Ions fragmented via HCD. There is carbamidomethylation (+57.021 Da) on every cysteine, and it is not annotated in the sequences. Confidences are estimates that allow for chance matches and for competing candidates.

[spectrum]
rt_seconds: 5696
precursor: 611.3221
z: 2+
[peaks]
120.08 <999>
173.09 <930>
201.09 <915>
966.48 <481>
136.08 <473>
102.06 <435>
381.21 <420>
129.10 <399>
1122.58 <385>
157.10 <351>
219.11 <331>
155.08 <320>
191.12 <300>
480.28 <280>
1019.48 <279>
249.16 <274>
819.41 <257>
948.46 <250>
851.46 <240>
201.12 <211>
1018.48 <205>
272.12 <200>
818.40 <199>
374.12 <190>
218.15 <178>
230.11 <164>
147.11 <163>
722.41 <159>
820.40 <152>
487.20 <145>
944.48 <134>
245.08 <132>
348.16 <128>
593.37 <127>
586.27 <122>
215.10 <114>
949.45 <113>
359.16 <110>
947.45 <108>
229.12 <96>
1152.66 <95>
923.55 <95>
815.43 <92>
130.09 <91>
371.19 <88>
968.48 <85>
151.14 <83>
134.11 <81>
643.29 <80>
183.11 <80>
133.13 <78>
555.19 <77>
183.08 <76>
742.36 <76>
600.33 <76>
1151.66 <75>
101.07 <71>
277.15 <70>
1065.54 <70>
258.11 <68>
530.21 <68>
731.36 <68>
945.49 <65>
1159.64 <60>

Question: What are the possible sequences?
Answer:
* VGVDEEIVYAK - 99%

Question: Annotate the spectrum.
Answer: 102.06 imm(E), 129.10 a(2), 130.09 y(1)-NH3, 136.08 imm(Y), 147.11 y(1), 157.10 b(2), 201.12 y(2)-NH3, 218.15 y(2), 272.12 internal-GVD, 371.19 b(4), 374.12 internal-DEE, 381.21 y(3), 480.28 y(4), 487.20 internal-DEEI, 593.37 y(5), 722.41 y(6), 742.36 b(7), 851.46 y(7), 948.46 y(8)-H2O, 949.45 y(8)-NH3, 966.48 y(8), 1065.54 y(9), 1122.58 y(10)

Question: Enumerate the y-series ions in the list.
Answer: y1, y2, y3, y4, y5, y6, y7, y8, y9 and y10.